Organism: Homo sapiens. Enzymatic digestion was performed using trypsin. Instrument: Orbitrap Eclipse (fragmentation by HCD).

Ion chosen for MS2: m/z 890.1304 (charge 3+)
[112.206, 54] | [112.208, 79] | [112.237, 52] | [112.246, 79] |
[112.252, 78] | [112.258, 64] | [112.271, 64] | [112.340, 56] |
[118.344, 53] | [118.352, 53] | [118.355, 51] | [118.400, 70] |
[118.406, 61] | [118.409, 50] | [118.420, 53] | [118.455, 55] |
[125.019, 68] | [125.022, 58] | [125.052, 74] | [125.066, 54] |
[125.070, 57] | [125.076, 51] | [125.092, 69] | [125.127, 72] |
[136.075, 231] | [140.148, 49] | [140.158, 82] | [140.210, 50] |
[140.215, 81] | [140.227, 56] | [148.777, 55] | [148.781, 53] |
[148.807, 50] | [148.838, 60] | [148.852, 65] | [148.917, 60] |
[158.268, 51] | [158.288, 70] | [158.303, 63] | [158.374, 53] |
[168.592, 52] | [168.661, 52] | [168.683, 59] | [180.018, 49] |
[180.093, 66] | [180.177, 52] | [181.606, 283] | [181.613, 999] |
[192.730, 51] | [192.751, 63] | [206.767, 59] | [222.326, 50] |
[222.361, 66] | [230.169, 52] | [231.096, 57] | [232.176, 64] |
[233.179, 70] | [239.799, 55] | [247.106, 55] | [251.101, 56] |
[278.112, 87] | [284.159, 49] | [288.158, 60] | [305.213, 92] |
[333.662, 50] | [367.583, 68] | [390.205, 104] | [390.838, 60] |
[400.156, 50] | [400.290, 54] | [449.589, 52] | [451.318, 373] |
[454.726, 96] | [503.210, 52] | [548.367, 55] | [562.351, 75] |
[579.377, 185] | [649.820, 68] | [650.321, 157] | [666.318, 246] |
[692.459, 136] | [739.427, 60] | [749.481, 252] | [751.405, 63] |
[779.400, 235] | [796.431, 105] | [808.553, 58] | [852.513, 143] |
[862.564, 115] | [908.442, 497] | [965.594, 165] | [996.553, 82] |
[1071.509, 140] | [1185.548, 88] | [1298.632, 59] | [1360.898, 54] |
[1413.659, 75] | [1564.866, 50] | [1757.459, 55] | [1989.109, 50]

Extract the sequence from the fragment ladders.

The precursor has m/z 890.1304 and charge 3+, which gives a neutral mass of 2667.369 Da.

For the y series, read from the C-terminus and start from water plus a proton (19.018):
y1 451.318: +432.300 = K(+304.21)
y2 579.377: +128.059 = Q
y3 692.459: +113.082 = L/I
y4 749.481: +57.022 = G
y5 862.564: +113.083 = L/I
Subtract the last y ion from the whole peptide (MH+): 1805.81 = a gap, left open

With a proton (1.007) as the starting point, the b ladder from the N-terminus reads:
b? 666.318: +665.311 = a gap, left open
b? 779.400: +113.082 = L/I
b? 908.442: +129.042 = E
b? 1071.509: +163.067 = Y
b? 1185.548: +114.039 = N
b? 1298.632: +113.084 = L/I
b? 1413.659: +115.027 = D

The complement of y 862.564 lies 393.16 from b 1413.659: a gap, left open

What the steps support is <665.311>LEYNLD<393.16>LGLQK[+304.2071]; they leave the rest open. Mass does not tell L from I, so L stands for either.

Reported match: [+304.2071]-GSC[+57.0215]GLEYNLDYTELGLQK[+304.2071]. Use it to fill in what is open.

Gap 665.311 -> [+304.2071]-GSC[+57.0215]G (665.313)
Gap 393.16 -> YTE (393.154)
Its calculated mass is 2667.371 Da, and the precursor gives 2667.369.

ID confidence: 0.99
Peak identities:
- 136.075: imm Y
- 305.213: whole tag
- 451.318: y1+
- 562.351: y2-NH3+
- 579.377: y2+
- 666.318: b4+
- 692.459: y3+
- 749.481: y4+
- 751.405: a5+
- 779.400: b5+
- 862.564: y5+
- 908.442: b6+
- 1071.509: b7+
- 1185.548: b8+
- 1298.632: b9+
- 1413.659: b10+